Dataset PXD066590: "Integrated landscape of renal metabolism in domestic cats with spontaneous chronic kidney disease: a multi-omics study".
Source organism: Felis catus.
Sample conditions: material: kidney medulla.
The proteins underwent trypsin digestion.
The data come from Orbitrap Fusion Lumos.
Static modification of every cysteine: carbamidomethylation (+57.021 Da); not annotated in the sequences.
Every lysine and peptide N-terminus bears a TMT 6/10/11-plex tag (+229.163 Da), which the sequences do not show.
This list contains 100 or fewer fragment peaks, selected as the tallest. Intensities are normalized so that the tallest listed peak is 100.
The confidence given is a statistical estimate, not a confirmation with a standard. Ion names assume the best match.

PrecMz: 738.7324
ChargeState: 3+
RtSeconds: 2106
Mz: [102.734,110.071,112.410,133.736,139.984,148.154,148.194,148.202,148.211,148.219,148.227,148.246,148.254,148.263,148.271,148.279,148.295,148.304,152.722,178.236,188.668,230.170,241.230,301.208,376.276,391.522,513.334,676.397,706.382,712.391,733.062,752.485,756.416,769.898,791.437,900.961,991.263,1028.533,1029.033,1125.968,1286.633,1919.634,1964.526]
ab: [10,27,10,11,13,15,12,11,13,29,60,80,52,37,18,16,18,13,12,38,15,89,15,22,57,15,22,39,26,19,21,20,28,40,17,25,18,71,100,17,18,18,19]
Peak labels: 376.28 (y1 +K), 513.33 (y2 +H), 676.40 (y3 +Y), 756.42 (y8++), 900.96 (y10++ +CE), 301.21 (b1 +A), 712.39 (b8++), 769.90 (b9++ +D), 733.06 (precursor-NH3+++), 110.07 (imm. H), 230.17 (tag ion)
Sequence: AICEAYKEDYHK - almost certain, 99%
Elemental formula: C91[13C]12H159N20[15N]3O28S
Theoretical neutral mass: 2213.1759 Da
Share of listed intensity explained: 32%
Bond coverage: 7 of 11
Source protein: Annexin (ANXA6, A0ABI7Y8N5)
Position in protein: 539-550
Organism: Felis catus
Measured neutral mass: 2213.175 Da
Order not fixed by the main ion series: C3-E4, A5-E8